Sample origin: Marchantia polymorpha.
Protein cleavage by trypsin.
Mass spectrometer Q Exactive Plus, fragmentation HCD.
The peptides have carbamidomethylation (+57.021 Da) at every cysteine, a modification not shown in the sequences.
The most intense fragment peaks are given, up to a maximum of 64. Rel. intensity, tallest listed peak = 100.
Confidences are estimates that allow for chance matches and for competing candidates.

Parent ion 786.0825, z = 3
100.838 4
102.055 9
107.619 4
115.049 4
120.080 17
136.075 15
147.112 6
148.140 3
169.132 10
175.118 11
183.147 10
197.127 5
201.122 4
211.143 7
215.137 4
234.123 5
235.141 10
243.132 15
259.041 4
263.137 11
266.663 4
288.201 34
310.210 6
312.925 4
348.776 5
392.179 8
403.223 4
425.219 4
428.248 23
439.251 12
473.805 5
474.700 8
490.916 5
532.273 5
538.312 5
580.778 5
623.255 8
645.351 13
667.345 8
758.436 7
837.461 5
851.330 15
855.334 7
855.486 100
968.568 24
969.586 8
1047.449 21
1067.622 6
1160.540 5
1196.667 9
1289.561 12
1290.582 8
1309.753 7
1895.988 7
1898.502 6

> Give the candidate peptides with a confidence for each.
YVEACPMPVLEVLPLIEDIR
Chance of being right: 99%

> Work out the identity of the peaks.
- 175.118: y(1)
- 288.201: y(2)
- 403.223: y(3)
- 532.273: y(4)
- 645.351: y(5)
- 758.436: y(6)
- 855.486: y(7)
- 428.248: y(7)^2
- 968.568: y(8)
- 1196.667: y(10)
- 1309.753: y(11)
- 263.137: b(2)
- 392.179: b(3)
- 851.330: b(7)
- 1047.449: b(9)
- 1160.540: b(10)
- 235.141: a(2)
- 169.132: int PV-CO
- 183.147: int LP-CO
- 197.127: int PV
- 211.143: int LP
- 215.137: int LE-CO
- 243.132: int LE
- 310.210: int PVL
- 425.219: int PMPV
- 439.251: int PVLE
- 667.345: int PMPVLE
- 102.055: imm E
- 136.075: imm Y

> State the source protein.
Light-independent protochlorophyllide reductase iron-sulfur ATP-binding protein (chlL, P06267), residues 191 to 210.

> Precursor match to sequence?
Theory gives m/z 786.0812; the error is then +1.6 ppm.